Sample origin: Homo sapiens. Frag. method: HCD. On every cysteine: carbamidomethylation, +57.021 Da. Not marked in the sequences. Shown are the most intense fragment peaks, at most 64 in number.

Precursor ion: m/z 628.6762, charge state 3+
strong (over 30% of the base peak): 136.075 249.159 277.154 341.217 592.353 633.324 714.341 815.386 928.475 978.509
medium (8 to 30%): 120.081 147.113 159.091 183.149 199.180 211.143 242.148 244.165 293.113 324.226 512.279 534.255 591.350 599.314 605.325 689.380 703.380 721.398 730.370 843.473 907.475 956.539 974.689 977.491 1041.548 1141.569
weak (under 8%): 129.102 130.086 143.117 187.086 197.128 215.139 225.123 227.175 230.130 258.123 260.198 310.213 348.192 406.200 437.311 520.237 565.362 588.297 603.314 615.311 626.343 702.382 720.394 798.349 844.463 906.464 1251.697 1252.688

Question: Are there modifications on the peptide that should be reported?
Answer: None to report.

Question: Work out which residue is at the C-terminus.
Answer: It is lysine (K).

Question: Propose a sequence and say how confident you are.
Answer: AGIYEVPIIITDSGNPPK
Match confidence: almost certain

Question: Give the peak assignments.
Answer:
y1-H2O 129.102
y1-NH3 130.086
Imm-Y 136.075
y1 147.113
internal PI-CO 183.149
internal VP 197.128
internal II-CO 199.180
internal PI 211.143
internal IT 215.139
internal II 227.175
b3 242.148
y2 244.165
internal IY-CO 249.159
internal IY 277.154
internal YE 293.113
internal VPI 310.213
internal PII 324.226
y3 341.217
internal PIII 437.311
y5 512.279
b5 534.255
y6 599.314
a6 605.325
b6-H2O 615.311
y12++ 626.343
b6 633.324
a7 702.382
y7 714.341
b7 730.370
y8-NH3 798.349
y8 815.386
b8 843.473
y9 928.475
b9 956.539
y10 1041.548
y12 1251.697

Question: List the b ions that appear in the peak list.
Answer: b3, b5, b6, b7, b8 and b9.

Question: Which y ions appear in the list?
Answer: y1, y2, y3, y5, y6, y7, y8, y9, y10 and y12.

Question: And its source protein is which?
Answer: Cadherin-2 (CDH2, P19022), residues 673 to 690.

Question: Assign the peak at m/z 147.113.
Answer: m/z: 147.113 | Ion: y1 | Description: the last residue (K), charge 1+